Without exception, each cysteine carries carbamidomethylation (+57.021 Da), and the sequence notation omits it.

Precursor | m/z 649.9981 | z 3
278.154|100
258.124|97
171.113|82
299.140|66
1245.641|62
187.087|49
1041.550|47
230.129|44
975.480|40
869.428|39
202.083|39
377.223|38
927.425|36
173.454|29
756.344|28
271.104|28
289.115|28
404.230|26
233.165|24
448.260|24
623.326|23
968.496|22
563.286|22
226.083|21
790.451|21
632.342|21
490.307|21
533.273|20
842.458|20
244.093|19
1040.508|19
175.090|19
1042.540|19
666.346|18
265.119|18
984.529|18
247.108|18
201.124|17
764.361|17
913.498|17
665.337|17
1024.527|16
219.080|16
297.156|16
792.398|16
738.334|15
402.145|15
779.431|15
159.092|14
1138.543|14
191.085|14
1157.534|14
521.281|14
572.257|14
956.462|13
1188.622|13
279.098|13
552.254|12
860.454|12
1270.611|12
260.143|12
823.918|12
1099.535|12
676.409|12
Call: VAMSNSLGFGGHNSVIVMK
Conf.: 99%
Modifications: none | Molecular formula: C84H138N24O25S2 | Mass error: +0.9 ppm | Intensity explained: 34% | Cleavages seen: 11 of 18 | Precursor neutral mass: 1946.972 Da | Residues the ladder does not order: V1-A2, S4-L7, G11-H12, S14-V15, M18-K19
Fragment matches:
278.154|100 (y2+)
258.124|97 (unassigned)
171.113|82 (b2+)
299.140|66 (unassigned)
1245.641|62 (y12+)
187.087|49 (unassigned)
1041.550|47 (y10+)
230.129|44 (unassigned)
975.480|40 (unassigned)
869.428|39 (unassigned)
202.083|39 (unassigned)
377.223|38 (y3+)
927.425|36 (unassigned)
173.454|29 (unassigned)
756.344|28 (unassigned)
271.104|28 (internal SNS-H2O)
289.115|28 (internal SNS)
404.230|26 (unassigned)
233.165|24 (unassigned)
448.260|24 (unassigned)
623.326|23 (y12++)
968.496|22 (unassigned)
563.286|22 (unassigned)
226.083|21 (unassigned)
790.451|21 (y7+)
632.342|21 (unassigned)
490.307|21 (y4+)
533.273|20 (unassigned)
842.458|20 (unassigned)
244.093|19 (unassigned)
1040.508|19 (unassigned)
175.090|19 (unassigned)
1042.540|19 (unassigned)
666.346|18 (unassigned)
265.119|18 (unassigned)
984.529|18 (y9+)
247.108|18 (unassigned)
201.124|17 (unassigned)
764.361|17 (unassigned)
913.498|17 (unassigned)
665.337|17 (unassigned)
1024.527|16 (y10-NH3+)
219.080|16 (unassigned)
297.156|16 (unassigned)
792.398|16 (unassigned)
738.334|15 (unassigned)
402.145|15 (unassigned)
779.431|15 (unassigned)
159.092|14 (unassigned)
1138.543|14 (unassigned)
191.085|14 (unassigned)
1157.534|14 (unassigned)
521.281|14 (y10++)
572.257|14 (b6-H2O+)
956.462|13 (unassigned)
1188.622|13 (y11+)
279.098|13 (unassigned)
552.254|12 (unassigned)
860.454|12 (unassigned)
1270.611|12 (unassigned)
260.143|12 (y2-H2O+)
823.918|12 (y16++)
1099.535|12 (unassigned)
676.409|12 (y6+)

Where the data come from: The sample originates from Fusobacterium nucleatum subsp. nucleatum ATCC 23726. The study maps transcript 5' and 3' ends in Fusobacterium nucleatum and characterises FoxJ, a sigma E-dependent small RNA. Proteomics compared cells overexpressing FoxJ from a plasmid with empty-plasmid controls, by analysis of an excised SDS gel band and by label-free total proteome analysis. Sample details: strain: ATCC 23726; material: cells; genome: NZ_CP028109.1. Proteins were cut into peptides with trypsin. Acquisition details: instrument Orbitrap Fusion, fragmentation HCD.